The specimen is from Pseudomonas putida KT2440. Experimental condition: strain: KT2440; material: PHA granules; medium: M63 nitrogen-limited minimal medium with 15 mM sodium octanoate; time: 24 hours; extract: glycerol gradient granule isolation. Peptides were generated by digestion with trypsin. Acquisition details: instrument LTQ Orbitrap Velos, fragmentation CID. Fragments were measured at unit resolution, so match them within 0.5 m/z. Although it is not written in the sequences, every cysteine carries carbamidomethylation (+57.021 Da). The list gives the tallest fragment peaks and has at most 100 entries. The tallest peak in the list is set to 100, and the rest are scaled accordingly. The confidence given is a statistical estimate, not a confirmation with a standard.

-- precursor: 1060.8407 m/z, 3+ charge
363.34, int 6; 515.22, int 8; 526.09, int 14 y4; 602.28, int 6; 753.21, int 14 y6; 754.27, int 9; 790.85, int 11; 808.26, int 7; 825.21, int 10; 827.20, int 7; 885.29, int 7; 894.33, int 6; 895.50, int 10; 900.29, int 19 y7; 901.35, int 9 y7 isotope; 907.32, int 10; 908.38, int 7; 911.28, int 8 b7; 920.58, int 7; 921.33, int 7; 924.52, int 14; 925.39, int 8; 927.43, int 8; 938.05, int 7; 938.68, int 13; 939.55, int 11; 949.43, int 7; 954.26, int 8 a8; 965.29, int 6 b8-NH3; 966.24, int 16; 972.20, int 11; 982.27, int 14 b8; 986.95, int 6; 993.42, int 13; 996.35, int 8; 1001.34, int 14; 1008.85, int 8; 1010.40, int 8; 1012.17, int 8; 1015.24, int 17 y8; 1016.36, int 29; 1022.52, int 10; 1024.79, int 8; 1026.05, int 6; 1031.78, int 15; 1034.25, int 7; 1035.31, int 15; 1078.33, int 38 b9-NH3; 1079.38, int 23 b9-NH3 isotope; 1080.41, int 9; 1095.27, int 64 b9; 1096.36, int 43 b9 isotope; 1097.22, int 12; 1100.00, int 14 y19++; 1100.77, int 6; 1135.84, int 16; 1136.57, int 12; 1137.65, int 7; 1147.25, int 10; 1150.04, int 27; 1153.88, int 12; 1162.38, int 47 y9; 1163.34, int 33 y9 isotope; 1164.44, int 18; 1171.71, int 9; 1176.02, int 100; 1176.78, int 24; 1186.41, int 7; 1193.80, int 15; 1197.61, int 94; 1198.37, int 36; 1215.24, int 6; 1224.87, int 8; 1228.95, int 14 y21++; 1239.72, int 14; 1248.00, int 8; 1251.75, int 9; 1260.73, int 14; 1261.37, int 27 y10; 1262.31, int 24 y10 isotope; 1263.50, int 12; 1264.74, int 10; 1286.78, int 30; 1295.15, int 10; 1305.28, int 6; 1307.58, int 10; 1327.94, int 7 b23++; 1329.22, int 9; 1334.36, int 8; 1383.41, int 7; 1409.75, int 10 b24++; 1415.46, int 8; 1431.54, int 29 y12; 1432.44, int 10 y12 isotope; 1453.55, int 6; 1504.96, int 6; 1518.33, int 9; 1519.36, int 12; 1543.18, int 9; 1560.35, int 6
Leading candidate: YYANVNWALPISDNQGLVFDFNIYDTK
Probability: 99%
Calculated mass: 3179.5240 Da; Error: -7.5 ppm; Source protein: Basic-amino-acid specific porin OprD (oprD, Q88NK1); Organism: Pseudomonas putida